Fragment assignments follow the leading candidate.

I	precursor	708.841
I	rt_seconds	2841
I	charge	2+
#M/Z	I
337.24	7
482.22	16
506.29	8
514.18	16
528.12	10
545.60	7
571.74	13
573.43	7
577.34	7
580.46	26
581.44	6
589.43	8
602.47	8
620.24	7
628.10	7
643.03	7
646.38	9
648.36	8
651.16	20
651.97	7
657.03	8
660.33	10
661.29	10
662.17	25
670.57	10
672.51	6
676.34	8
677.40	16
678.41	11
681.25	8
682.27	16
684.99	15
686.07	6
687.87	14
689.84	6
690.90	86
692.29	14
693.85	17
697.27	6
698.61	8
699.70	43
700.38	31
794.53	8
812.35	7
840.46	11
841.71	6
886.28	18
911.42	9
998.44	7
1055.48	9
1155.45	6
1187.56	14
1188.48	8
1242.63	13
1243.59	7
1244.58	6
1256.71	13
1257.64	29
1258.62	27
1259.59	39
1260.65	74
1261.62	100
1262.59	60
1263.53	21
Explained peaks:
y7	577.34
y11	911.42
y12	998.44
y13	1055.48
b3	506.29
b5	620.24
b6	677.40
b7	840.46
b12	1155.45
b13	1242.63
b5-H2O	602.47
a7	812.35
p-H2O++	699.70
b13 13C	1243.59
Putative peptide: (tmtpro)-GGSGGGYGGGSGSR (confidence 0.90)
Modified residues: a TMTpro tag on the N-terminus
Elemental formula: C50[13C]7H90N18[15N]2O22
Calculated monoisotopic mass: 1415.6714 Da
Cleavages seen: 8 of 13
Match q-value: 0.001
Taxon: Homo sapiens
Termini: one end was not made by the enzyme
Residues whose order the peaks leave open: G8-G12

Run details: The sample is from Homo sapiens. Sample conditions: strain: HEK293A; material: cells; extract: streptavidin pulldown of biotinylated proteins; multiplexed conditions: Galphaq(Q209L)-TurboID, Galphaq(wild type)-TurboID, TurboID-CaaX control. The protein sample was treated with trypsin for digestion. Spectra were recorded on Orbitrap Fusion using CID fragmentation. Fragments were measured at unit resolution, so match them within 0.5 m/z.